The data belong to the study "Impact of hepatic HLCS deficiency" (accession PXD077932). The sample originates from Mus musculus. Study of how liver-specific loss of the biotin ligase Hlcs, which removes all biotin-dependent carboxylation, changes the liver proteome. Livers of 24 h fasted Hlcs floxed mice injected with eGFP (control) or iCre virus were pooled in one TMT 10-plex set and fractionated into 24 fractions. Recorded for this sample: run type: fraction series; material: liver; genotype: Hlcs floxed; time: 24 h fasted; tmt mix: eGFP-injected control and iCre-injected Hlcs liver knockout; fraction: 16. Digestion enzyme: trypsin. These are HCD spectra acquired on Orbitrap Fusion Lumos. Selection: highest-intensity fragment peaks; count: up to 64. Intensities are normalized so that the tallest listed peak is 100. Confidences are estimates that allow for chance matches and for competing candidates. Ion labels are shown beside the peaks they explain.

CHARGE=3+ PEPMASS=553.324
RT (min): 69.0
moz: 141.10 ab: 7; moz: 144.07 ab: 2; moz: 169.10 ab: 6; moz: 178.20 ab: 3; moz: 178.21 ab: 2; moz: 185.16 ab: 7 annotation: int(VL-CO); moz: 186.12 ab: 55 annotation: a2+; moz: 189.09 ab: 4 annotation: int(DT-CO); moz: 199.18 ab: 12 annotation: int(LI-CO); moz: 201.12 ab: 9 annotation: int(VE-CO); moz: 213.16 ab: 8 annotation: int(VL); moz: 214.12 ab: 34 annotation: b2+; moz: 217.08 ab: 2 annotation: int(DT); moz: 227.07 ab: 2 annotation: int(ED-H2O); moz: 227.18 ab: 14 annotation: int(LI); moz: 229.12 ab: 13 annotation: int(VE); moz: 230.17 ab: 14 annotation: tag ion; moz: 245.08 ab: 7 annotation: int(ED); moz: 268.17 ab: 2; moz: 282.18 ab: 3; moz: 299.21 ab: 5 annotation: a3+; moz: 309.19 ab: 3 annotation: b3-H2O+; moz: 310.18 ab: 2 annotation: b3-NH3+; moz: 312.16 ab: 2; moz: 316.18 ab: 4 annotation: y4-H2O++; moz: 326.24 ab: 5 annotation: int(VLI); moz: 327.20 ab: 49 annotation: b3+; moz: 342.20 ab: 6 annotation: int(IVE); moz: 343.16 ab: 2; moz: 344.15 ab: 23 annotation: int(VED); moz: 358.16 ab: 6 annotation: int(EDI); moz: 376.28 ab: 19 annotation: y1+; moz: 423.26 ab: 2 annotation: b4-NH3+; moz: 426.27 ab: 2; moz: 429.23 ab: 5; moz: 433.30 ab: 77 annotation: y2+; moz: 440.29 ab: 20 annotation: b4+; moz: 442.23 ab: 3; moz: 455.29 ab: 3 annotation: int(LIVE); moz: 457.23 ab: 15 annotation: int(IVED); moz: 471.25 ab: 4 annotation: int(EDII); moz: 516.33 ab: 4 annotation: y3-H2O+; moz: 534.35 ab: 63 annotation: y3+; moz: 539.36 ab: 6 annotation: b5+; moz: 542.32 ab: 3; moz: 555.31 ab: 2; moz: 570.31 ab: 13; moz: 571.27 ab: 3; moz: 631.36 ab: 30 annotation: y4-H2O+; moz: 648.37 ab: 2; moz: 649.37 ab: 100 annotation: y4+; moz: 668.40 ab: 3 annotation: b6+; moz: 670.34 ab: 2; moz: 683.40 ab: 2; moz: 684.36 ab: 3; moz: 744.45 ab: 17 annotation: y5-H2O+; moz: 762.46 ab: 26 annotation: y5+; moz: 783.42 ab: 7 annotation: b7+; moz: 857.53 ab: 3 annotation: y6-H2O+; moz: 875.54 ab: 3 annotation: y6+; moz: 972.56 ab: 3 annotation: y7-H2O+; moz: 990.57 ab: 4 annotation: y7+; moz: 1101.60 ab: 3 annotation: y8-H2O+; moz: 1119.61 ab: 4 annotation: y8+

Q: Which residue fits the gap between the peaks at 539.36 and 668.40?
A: Subtraction gives 129.04, which matches the residue mass of glutamate (E) (129.04).

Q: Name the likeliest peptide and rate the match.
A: NVLIVEDIIDTGK(+229.16)
Confidence: secure, 99%
Runners-up: nothing close